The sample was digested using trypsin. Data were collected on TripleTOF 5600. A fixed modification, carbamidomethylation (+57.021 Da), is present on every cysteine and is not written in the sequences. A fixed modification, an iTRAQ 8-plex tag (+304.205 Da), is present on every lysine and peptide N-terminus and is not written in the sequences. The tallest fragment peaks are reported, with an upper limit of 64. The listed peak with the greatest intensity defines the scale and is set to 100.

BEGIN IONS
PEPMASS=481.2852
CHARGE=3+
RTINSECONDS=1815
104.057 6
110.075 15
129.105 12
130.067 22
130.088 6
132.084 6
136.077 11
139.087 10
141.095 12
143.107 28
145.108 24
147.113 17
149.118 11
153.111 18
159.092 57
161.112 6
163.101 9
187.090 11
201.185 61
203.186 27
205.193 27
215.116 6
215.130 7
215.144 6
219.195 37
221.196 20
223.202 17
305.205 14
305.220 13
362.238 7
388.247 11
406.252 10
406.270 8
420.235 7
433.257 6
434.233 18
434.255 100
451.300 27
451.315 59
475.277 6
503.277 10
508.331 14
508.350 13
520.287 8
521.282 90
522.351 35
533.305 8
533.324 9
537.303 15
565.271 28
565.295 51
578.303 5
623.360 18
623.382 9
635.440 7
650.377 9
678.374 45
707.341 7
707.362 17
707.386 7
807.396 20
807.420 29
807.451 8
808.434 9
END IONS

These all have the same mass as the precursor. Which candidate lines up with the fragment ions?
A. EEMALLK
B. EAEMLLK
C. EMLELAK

C. How many b and y ions does each candidate match? 2 for A, 2 for B and 7 for C.

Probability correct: 95%
Assigned peaks: 434.255 [b1] | 451.315 [y1] | 522.351 [y2] | 537.303 [a2] | 565.295 [b2] | 635.440 [y3] | 650.377 [a3] | 678.374 [b3] | 807.420 [b4]